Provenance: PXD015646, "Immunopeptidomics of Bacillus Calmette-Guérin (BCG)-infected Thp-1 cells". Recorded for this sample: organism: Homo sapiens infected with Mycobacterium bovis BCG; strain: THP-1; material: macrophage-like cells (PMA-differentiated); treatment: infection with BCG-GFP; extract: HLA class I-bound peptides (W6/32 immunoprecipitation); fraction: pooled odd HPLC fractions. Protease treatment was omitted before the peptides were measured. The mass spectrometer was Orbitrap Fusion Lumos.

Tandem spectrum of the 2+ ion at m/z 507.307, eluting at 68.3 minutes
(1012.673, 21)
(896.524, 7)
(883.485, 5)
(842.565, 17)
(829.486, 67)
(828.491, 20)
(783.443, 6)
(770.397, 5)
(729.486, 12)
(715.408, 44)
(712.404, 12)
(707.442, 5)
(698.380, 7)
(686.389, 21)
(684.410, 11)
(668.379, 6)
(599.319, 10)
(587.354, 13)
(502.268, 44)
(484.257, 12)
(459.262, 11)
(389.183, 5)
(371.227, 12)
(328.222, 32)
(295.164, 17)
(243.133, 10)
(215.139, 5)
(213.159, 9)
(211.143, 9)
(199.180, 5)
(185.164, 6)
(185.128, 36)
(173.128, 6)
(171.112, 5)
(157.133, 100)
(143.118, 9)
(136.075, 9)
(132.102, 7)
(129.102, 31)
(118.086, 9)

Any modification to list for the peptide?
None.

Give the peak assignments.
118.086 is y(1) +V, 328.222 is y(3) +PL, 459.262 is y(4) +M, 587.354 is y(5) +K, 829.486 is y(7) +LE, 185.128 is b(2) +AI, 686.389 is b(6), 783.443 is b(7) +P, 896.524 is b(8) +L, 213.159 is y(2)-H2O, 668.379 is b(6)-H2O, 157.133 is a(2), 211.143 is internal PL, 215.139 is internal LE-CO, 243.133 is internal LE, 371.227 is internal LEK, 389.183 is internal EKM, 502.268 is internal LEKM

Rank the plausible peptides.
AILEKMPLV
Match confidence: very strong
Other possibilities: none close

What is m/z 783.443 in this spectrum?
m/z 783.443 is due to b(7), that is, the first 7 residues (AILEKMP), charge 1+.